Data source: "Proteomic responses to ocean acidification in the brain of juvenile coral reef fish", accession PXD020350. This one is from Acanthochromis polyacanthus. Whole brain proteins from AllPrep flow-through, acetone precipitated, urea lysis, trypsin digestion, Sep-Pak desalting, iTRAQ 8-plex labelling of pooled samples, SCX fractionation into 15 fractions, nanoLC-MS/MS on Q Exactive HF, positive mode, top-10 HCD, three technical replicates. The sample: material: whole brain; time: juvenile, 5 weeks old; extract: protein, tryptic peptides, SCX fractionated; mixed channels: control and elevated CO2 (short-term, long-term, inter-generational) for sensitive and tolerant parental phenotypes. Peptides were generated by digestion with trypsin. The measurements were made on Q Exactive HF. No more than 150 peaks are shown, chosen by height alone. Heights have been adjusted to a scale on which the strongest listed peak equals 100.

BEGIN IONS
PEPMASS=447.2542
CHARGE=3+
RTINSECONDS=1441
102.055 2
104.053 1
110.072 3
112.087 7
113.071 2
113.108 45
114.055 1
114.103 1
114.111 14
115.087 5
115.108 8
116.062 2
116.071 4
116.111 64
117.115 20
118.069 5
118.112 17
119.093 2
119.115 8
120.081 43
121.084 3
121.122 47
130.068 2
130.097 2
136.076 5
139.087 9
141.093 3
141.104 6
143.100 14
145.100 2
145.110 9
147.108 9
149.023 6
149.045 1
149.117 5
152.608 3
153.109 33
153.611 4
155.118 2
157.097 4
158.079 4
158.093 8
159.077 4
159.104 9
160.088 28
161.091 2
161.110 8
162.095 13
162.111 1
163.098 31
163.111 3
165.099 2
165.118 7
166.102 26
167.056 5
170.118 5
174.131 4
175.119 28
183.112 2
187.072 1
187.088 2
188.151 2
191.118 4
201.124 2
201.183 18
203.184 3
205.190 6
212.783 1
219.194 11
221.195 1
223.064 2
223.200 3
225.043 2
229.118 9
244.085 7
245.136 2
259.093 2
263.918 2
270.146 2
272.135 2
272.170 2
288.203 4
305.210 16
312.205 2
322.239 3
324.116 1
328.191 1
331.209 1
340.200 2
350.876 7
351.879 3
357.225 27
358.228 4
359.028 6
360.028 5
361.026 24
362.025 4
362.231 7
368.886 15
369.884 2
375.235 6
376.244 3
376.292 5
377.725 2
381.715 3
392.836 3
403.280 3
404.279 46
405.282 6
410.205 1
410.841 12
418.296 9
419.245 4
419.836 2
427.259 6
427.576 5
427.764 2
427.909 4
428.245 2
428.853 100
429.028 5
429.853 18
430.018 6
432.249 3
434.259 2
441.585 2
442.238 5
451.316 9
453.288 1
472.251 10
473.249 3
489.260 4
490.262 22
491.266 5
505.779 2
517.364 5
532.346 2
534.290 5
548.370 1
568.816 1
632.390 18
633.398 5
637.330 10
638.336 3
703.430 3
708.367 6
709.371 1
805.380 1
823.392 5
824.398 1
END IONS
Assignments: 175.119 y1 +R, 288.203 y2 +I, 375.235 y3 +S, 490.262 y4 +D, 637.330 y5 +F, 708.367 y6 +A, 823.392 y7 +D, 404.279 b1 +[iTRAQ8plex]-V, 517.364 b2 +I, 632.390 b3 +D, 703.430 b4 +A, 158.093 y1-NH3, 357.225 y3-H2O, 472.251 y4-H2O, 805.380 y7-H2O, 112.087 imm. R-NH3, 305.210 whole tag, 113.108 reporter, 114.103 reporter, 114.111 reporter, 115.108 reporter, 116.111 reporter, 117.115 reporter, 118.112 reporter, 119.115 reporter, 121.122 reporter, 358.228 y3-H2O 13C, 405.282 b1 13C, 491.266 y4 13C, 633.398 b3 13C, 638.336 y5 13C, 709.371 y6 13C, 824.398 y7 13C
Best hit: [iTRAQ8plex]-VIDAFDSIR
Probability correct: 0.99
Mods: an iTRAQ 8-plex tag on the N-terminus; Elemental formula: C53[13C]7H98N15[15N]O18; Precursor error: -3.2 ppm; Matched intensity: 39%; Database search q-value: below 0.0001; Protein: Carbonic anhydrase (A0A3Q1FGY0); Location: 159-167; Species: Acanthochromis polyacanthus; Observed mass: 1338.741 Da